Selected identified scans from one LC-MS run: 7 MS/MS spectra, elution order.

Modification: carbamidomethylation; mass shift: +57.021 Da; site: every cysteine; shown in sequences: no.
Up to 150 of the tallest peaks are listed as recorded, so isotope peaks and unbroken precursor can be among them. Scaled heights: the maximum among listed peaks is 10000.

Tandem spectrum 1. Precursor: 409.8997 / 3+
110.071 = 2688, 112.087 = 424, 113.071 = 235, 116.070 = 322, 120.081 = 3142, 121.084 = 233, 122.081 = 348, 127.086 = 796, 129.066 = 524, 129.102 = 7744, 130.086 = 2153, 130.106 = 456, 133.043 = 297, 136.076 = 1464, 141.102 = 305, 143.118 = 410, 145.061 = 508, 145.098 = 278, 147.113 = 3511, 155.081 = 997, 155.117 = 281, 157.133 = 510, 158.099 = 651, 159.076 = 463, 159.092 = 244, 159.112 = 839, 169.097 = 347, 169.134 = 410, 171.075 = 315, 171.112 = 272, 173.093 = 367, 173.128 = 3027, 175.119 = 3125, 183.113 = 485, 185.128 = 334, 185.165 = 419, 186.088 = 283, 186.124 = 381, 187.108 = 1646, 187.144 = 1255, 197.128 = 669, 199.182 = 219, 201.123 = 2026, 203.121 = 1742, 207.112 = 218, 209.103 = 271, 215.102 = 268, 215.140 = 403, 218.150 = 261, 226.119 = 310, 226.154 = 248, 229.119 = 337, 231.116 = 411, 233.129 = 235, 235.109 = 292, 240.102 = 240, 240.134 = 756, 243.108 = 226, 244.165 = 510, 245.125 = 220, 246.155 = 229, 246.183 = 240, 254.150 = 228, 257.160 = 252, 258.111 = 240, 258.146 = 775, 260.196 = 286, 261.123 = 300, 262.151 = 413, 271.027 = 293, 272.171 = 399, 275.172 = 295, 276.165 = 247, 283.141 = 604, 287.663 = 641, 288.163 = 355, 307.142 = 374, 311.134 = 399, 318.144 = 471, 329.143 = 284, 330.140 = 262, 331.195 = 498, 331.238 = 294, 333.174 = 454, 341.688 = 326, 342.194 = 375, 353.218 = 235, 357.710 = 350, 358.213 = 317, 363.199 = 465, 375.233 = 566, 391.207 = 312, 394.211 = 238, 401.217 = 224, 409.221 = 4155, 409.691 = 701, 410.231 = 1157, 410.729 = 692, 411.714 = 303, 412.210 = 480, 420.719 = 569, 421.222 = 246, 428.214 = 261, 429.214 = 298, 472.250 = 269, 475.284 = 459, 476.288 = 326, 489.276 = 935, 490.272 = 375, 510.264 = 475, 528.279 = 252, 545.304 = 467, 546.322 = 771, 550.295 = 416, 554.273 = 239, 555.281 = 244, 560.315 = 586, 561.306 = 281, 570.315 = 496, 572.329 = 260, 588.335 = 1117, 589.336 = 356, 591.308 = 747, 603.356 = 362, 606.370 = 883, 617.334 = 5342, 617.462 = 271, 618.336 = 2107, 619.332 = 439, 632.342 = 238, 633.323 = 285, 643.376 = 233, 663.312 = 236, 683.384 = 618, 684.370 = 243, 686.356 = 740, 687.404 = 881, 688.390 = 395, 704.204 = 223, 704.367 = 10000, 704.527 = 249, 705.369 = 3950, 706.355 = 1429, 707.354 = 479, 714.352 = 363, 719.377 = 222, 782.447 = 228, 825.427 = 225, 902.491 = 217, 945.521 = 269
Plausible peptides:
1. KGPYVHASLQK: confident, 99%
Share of listed intensity explained: 23% | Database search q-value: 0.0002
Fragment annotation: y1 (147.113), y2 (275.172), y4 (475.284), y5 (546.322), y6 (683.384), y6++ (342.194), y7 (782.447), y8 (945.521), y10++ (550.295), b2 (186.124), b5 (545.304), b6++ (341.688), b8++ (420.719), y1-H2O (129.102), y1-NH3 (130.086), y2-H2O (257.160), y2-NH3 (258.146), b2-NH3 (169.097), b4-NH3 (429.214), b5-NH3 (528.279), b6-NH3++ (333.174), b8-H2O++ (411.714), b8-NH3++ (412.210), immonium H (110.071), immonium Y (136.076), y1-H2O isotope (130.106), b8++ isotope (421.222)

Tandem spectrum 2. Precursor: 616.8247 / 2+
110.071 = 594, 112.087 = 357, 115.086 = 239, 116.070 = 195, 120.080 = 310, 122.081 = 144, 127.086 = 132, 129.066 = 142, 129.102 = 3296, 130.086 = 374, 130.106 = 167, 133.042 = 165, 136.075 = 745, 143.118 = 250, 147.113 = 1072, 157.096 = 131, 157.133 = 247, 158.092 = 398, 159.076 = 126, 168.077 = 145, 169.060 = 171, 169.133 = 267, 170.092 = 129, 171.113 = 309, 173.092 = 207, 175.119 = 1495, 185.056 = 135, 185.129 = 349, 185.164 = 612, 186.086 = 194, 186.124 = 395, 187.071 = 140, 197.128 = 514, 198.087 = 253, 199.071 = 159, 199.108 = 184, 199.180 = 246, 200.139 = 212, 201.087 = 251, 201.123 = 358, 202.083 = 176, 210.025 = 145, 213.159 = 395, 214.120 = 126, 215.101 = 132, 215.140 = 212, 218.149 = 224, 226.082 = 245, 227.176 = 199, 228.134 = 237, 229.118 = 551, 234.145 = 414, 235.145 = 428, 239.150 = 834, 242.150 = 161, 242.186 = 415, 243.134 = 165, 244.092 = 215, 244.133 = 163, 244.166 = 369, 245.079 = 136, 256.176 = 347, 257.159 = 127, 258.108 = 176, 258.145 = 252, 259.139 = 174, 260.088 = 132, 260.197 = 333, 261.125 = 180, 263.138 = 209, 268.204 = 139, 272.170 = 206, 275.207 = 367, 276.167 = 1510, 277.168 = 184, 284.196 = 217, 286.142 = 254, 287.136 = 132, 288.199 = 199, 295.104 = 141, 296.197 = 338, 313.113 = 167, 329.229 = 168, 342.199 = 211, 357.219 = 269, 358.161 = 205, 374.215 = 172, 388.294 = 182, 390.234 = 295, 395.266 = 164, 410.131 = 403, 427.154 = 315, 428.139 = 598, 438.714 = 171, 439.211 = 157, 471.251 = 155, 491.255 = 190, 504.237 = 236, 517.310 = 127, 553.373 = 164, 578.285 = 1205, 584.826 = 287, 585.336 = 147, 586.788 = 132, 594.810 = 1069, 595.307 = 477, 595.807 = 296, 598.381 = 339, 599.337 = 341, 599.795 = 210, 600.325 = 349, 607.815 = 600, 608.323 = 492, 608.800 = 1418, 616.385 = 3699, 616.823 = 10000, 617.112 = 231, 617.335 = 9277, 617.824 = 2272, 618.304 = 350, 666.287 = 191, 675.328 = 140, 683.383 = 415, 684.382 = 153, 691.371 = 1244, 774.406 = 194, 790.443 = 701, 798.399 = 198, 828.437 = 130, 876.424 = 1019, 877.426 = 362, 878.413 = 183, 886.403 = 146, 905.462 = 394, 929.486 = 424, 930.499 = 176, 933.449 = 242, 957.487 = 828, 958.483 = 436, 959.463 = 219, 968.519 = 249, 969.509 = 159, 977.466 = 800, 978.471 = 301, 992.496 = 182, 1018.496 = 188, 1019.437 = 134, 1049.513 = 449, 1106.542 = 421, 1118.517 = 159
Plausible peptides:
1. VRTPLTCETR: fairly confident, 95%
Share of listed intensity explained: 28% | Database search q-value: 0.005
Fragment annotation: y1 (175.119), y2 (276.167), y5 (666.287), y7 (876.424), y7++ (438.714), y8 (977.466), b2 (256.176), b3 (357.219), b7 (828.437), b8 (957.487), y1-NH3 (158.092), y2-NH3 (259.139), y8-H2O (959.463), b2-NH3 (239.150), a3 (329.229), a8 (929.486), precursor-H2O++ (607.815), precursor++ (616.823), immonium R-NH3 (112.087), immonium C(cam) (133.042), y2 isotope (277.168), y7++ isotope (439.211), y7 isotope (877.426), b8 isotope (958.483), y8 isotope (978.471)
Another precursor seems to contribute: QGGSDVLSNTTR, charge 2, m/z 617.80; its peaks: b2 (186.086), y4 (491.255), y5 (578.285), y6 (691.371), y7 (790.443), y8 (905.462), y9 (992.496), y11 (1106.542)

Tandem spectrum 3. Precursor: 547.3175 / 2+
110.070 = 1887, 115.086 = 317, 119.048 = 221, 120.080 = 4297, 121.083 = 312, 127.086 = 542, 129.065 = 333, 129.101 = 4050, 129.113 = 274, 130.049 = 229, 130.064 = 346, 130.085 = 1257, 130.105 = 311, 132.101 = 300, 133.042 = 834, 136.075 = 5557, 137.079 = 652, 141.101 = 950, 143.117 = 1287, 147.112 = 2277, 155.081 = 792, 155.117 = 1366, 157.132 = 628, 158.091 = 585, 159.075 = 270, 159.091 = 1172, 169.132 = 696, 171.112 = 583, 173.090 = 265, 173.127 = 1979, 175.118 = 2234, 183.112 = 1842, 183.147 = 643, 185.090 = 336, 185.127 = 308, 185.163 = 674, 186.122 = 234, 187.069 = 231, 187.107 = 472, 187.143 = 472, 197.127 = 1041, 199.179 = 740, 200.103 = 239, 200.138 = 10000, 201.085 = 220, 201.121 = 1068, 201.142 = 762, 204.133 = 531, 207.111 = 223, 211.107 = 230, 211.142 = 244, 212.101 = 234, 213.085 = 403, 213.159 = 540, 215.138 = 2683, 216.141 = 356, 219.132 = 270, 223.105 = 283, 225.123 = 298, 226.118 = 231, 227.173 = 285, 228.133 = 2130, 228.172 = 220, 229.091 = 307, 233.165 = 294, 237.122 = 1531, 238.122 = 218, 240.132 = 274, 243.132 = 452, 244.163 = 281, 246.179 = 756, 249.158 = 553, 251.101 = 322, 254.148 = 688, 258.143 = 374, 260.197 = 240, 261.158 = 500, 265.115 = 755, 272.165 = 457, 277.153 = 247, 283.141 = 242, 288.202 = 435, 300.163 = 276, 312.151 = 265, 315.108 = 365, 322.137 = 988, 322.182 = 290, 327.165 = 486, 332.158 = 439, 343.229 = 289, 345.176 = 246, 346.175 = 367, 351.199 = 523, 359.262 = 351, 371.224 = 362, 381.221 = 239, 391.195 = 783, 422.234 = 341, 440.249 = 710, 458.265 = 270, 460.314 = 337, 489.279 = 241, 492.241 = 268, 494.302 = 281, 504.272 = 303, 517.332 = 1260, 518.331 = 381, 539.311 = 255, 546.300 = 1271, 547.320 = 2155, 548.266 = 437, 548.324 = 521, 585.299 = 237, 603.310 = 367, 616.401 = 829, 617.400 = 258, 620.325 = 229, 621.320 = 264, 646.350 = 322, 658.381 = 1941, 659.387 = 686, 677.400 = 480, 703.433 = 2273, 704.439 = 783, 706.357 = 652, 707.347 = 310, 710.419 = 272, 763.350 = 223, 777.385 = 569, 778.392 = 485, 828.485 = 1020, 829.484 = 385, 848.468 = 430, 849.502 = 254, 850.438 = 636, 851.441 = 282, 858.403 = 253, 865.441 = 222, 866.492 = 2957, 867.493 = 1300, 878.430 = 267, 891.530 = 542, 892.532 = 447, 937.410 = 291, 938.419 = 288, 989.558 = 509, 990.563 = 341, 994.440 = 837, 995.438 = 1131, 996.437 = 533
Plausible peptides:
1. NLYSVGTLVK: confident, 99%
Share of listed intensity explained: 36% | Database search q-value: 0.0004
Fragment annotation: y1 (147.112), y2 (246.179), y3 (359.262), y4 (460.314), y5 (517.332), y6 (616.401), y7 (703.433), y8 (866.492), b2 (228.133), b3 (391.195), y1-H2O (129.101), y1-NH3 (130.085), y2-H2O (228.172), b2-NH3 (211.107), a2 (200.138), internal-VGT-H2O (240.132), internal-VGT (258.143), internal-SVGT (345.176), internal-VGTL (371.224), immonium Y (136.075), immonium Y isotope (137.079), a2 isotope (201.142), y5 isotope (518.331), y6 isotope (617.400), y7 isotope (704.439), y8 isotope (867.493)

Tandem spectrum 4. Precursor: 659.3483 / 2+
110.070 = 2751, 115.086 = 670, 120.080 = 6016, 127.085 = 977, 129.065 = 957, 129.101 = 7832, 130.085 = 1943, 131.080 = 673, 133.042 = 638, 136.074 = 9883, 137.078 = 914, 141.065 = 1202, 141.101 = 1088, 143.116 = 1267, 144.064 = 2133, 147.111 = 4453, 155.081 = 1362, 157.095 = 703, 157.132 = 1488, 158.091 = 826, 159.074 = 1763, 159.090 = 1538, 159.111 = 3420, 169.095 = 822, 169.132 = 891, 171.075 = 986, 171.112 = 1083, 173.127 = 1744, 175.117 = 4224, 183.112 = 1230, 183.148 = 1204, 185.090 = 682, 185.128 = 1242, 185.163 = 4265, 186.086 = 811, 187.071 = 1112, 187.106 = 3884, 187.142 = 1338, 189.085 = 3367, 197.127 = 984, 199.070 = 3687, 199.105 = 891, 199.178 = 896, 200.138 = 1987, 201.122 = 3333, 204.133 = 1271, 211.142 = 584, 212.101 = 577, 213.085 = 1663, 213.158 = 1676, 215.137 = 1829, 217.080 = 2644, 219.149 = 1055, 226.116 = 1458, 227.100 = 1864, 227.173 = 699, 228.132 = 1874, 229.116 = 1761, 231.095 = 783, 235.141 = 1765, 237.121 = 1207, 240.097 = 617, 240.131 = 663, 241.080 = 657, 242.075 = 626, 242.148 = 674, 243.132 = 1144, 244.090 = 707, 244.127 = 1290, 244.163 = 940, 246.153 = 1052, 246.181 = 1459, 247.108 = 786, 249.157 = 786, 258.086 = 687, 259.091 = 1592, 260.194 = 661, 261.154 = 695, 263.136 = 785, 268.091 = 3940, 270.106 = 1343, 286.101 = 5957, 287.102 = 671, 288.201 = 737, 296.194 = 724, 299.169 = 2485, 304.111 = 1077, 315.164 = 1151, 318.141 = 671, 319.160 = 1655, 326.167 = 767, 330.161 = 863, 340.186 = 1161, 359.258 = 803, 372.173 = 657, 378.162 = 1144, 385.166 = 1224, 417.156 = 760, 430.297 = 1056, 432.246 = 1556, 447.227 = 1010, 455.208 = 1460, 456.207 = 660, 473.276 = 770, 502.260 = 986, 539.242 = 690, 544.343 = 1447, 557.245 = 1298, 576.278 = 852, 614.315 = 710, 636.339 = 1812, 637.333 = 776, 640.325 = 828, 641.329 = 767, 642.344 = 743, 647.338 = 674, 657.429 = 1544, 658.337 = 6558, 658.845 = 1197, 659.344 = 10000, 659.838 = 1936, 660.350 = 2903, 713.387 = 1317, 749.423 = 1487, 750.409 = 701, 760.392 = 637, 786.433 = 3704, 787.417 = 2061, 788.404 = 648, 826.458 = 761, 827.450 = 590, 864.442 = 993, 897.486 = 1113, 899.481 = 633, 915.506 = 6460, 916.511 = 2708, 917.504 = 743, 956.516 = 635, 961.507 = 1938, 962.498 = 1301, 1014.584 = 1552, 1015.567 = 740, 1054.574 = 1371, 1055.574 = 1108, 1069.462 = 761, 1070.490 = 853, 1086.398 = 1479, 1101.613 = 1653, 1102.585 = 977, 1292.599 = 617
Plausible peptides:
1. DTSVEEINALVK: confident, 99%
Share of listed intensity explained: 27% | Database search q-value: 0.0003
Fragment annotation: y1 (147.111), y2 (246.181), y3 (359.258), y4 (430.297), y5 (544.343), y6 (657.429), y8 (915.506), y9 (1014.584), y10 (1101.613), b2 (217.080), b3 (304.111), y1-H2O (129.101), y1-NH3 (130.085), y8-H2O (897.486), b2-H2O (199.070), b3-H2O (286.101), b4-H2O (385.166), a2 (189.085), precursor++ (659.344), internal-INA (299.169), internal-EEI (372.173), b3-H2O isotope (287.102), y8 isotope (916.511)

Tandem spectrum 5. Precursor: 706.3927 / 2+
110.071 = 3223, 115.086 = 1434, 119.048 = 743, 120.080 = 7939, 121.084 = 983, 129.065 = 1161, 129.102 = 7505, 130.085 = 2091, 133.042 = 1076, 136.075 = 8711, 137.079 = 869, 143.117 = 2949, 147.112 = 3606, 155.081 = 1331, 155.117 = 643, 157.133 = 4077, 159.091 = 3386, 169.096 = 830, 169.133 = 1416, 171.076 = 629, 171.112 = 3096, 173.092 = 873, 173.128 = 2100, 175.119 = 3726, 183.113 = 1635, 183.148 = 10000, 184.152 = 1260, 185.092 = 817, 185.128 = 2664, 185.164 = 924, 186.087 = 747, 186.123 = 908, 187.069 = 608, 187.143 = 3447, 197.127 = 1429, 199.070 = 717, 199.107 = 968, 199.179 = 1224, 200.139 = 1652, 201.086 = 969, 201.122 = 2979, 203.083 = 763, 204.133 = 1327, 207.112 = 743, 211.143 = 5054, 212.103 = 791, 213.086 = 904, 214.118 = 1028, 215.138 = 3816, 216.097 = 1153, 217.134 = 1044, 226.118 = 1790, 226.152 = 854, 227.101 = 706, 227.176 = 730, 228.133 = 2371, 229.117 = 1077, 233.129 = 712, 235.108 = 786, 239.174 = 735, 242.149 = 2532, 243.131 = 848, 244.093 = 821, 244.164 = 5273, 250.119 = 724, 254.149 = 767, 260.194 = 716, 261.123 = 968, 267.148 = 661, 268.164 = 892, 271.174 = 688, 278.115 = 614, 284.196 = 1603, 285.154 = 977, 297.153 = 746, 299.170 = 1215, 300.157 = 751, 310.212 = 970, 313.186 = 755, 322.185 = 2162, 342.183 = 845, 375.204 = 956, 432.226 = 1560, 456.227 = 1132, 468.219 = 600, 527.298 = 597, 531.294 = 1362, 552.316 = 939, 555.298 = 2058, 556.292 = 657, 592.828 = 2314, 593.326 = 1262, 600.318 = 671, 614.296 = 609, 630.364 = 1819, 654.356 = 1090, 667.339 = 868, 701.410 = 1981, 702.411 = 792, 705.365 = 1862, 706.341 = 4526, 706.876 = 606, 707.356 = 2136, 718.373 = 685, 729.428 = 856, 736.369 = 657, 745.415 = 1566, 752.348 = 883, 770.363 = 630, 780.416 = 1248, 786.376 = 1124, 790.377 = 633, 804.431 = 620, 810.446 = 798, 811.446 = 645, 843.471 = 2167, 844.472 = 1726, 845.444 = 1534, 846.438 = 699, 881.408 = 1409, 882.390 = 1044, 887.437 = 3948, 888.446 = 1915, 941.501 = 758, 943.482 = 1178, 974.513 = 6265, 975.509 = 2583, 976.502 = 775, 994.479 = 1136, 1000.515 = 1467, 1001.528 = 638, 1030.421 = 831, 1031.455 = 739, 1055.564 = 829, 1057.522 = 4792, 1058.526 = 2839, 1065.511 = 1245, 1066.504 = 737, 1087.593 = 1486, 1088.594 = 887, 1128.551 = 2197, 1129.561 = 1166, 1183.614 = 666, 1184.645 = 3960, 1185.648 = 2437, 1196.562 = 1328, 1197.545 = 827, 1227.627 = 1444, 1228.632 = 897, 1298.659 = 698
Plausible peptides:
1. GAVPIMNVVVGMPK: confident, 99%
Share of listed intensity explained: 23% | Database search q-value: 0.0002
Fragment annotation: y1 (147.112), y2 (244.164), y3 (375.204), y4 (432.226), y5 (531.294), y6 (630.364), y7 (729.428), y8 (843.471), y9 (974.513), y10 (1087.593), y11 (1184.645), y11++ (592.828), b2 (129.065), b3 (228.133), y1-H2O (129.102), y1-NH3 (130.085), y2-H2O (226.152), a3 (200.139), y11++ isotope (593.326), y8 isotope (844.472), y9 isotope (975.509), y10 isotope (1088.594), y11 isotope (1185.648)

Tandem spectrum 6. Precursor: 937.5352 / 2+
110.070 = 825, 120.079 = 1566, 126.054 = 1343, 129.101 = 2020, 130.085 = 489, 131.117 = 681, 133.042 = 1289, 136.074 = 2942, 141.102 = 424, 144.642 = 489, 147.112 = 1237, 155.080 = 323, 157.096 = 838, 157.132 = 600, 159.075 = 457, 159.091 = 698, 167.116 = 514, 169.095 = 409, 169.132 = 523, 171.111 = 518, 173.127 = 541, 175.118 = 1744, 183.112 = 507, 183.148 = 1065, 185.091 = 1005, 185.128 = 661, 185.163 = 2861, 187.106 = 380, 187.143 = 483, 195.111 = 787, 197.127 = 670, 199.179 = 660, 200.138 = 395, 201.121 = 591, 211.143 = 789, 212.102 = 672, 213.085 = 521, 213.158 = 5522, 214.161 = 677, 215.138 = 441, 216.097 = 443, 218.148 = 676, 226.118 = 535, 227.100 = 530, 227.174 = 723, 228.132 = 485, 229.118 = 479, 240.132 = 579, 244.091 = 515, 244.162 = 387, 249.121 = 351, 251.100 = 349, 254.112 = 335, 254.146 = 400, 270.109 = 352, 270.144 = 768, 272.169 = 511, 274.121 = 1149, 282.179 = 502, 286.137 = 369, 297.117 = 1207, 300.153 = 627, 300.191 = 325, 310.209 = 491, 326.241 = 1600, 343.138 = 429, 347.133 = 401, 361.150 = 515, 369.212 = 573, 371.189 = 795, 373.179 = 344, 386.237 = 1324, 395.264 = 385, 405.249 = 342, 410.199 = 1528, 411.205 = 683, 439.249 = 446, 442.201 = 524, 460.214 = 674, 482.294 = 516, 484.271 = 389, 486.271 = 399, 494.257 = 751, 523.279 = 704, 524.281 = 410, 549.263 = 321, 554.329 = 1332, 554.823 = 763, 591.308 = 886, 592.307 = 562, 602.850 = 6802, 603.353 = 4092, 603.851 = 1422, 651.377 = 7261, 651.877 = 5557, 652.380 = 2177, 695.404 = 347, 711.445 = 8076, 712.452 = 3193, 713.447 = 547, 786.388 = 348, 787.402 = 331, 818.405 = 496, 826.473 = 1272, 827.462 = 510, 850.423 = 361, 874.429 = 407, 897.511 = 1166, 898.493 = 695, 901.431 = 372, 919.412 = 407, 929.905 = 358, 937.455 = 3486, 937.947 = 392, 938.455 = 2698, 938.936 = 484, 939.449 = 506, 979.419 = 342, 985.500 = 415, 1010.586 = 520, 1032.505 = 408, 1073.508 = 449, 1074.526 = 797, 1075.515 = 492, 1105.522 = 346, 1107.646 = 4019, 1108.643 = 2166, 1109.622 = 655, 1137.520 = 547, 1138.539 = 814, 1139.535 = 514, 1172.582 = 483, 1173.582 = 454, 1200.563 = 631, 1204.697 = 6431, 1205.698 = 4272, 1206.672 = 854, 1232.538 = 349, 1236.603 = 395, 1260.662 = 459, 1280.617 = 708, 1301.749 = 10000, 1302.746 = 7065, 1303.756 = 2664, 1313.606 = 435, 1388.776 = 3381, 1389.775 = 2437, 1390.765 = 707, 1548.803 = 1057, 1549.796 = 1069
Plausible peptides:
1. VILCSPPPIADPILAAAR: confident, 99%
Share of listed intensity explained: 65% | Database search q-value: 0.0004
Fragment annotation: y1 (175.118), y7 (711.445), y8 (826.473), y9 (897.511), y10 (1010.586), y11 (1107.646), y11++ (554.329), y12 (1204.697), y12++ (602.850), y13 (1301.749), y13++ (651.377), y14 (1388.776), y15 (1548.803), b2 (213.158), b3 (326.241), b4 (486.271), b12 (1260.662), a2 (185.163), internal-SP-CO (157.096), internal-IA-CO (157.132), internal-PP-CO (167.116), internal-PI-CO (183.148), internal-SP (185.091), internal-IA (185.128), internal-PP (195.111), internal-IL-CO (199.179), internal-PI (211.143), internal-DP (213.085), internal-IL (227.174), internal-LC (274.121), internal-PIA (282.179), internal-IAD (300.153), internal-LCS-H2O (343.138), internal-LCS (361.150), internal-PILA (395.264), internal-PPPI (405.249), internal-DPIL (439.249), internal-PPIAD (494.257), internal-PPPIAD (591.308), immonium C(cam) (133.042), b2 isotope (214.161), internal-PPPIAD isotope (592.307), y12++ isotope (603.353), y12++ 2nd isotope (603.851), y13++ isotope (651.877), y13++ 2nd isotope (652.380), y7 isotope (712.452), y11 isotope (1108.643), y12 isotope (1205.698), y13 isotope (1302.746), y13 2nd isotope (1303.756), y14 isotope (1389.775), y15 isotope (1549.796)

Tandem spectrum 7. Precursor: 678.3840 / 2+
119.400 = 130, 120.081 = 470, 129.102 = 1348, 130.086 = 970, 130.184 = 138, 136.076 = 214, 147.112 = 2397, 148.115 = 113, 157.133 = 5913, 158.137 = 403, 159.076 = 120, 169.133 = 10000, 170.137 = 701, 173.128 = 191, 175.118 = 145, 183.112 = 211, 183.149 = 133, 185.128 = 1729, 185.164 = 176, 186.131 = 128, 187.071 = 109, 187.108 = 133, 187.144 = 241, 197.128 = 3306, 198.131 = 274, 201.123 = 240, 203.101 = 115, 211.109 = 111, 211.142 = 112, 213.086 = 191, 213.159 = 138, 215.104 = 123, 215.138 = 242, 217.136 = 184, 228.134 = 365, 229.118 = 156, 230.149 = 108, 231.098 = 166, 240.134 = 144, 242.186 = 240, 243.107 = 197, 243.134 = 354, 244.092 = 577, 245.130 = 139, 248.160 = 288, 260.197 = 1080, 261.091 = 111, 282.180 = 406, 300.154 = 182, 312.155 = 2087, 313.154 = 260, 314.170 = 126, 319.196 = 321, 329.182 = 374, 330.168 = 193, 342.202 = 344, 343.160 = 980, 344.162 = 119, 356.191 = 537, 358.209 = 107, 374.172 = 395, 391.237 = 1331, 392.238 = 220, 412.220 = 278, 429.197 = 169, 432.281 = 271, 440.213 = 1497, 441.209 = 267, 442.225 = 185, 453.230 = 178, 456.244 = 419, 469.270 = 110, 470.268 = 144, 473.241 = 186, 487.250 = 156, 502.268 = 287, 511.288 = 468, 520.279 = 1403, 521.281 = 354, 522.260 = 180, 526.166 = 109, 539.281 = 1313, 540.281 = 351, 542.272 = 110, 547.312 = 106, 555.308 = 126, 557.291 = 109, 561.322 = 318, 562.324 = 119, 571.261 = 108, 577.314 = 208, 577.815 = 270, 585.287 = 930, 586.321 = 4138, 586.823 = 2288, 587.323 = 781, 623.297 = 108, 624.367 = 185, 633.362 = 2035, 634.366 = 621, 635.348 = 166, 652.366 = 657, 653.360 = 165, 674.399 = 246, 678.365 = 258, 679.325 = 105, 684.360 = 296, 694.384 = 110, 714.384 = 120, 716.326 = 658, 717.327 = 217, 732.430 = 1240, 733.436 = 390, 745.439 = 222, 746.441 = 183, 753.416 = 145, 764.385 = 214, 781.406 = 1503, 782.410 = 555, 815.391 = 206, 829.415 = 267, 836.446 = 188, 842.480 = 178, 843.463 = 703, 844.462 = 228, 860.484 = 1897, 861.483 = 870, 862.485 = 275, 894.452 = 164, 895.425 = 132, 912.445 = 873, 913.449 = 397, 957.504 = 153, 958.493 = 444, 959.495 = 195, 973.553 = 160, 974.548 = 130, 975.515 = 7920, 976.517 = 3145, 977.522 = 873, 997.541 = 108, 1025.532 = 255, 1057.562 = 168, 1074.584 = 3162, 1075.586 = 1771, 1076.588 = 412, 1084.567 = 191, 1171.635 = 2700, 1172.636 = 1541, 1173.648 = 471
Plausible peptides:
1. ALPVDQVLEMLK: confident, 99%
Share of listed intensity explained: 82% | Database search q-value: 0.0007
Fragment annotation: y1 (147.112), y2 (260.197), y3 (391.237), y4 (520.279), y5 (633.362), y6 (732.430), y7 (860.484), y8 (975.515), y9 (1074.584), y10 (1171.635), y10++ (586.321), b2 (185.128), b3 (282.180), y1-H2O (129.102), y1-NH3 (130.086), y2-H2O (242.186), y4-H2O (502.268), y6-NH3++ (358.209), y7-H2O (842.480), y7-NH3 (843.463), y8-H2O (957.504), y8-NH3 (958.493), y9-NH3 (1057.562), y10-H2O++ (577.314), a2 (157.133), internal-PV-CO (169.133), internal-LP-CO (183.149), internal-VL-CO (185.164), internal-VD-CO (187.108), internal-PV (197.128), internal-LP (211.142), internal-VL (213.159), internal-VD (215.104), internal-LE-CO (215.138), internal-ML-CO (217.136), internal-QV (228.134), internal-LE (243.134), internal-DQ (244.092), internal-ML (245.130), internal-EM (261.091), internal-PVD (312.155), internal-VLE (342.202), internal-VDQ (343.160), internal-LEM (374.172), internal-PVDQ (440.213), internal-VDQV (442.225), internal-DQVL (456.244), internal-VLEM (473.241), internal-PVDQV (539.281), internal-PVDQVL (652.366), y1 isotope (148.115), a2 isotope (158.137), internal-PV-CO isotope (170.137), b2 isotope (186.131), internal-PV isotope (198.131), internal-VDQ isotope (344.162), y3 isotope (392.238), y4 isotope (521.281), internal-PVDQV isotope (540.281), y10-H2O++ isotope (577.815), y10++ isotope (586.823), y10++ 2nd isotope (587.323), y5 isotope (634.366), y6 isotope (733.436), y7-NH3 isotope (844.462), y7 isotope (861.483), y7 2nd isotope (862.485), y8-NH3 isotope (959.495), y8 isotope (976.517), y8 2nd isotope (977.522), y9 isotope (1075.586), y9 2nd isotope (1076.588), y10 isotope (1172.636), y10 2nd isotope (1173.648)

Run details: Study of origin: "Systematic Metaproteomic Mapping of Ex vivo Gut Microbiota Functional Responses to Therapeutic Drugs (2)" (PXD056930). Ex vivo fecal microbiota cultured with drugs; proteins trypsin-digested; label-free nanoLC-MS/MS on C18 tip column, 1 h gradient, Orbitrap Exploris 480, DDA top-15 HCD. Recorded for this sample: organism: human gut metagenome; material: feces (ex vivo cultured gut microbiota). Enzyme used for proteolysis: trypsin. Instrument = Orbitrap Exploris 480; fragmentation = HCD.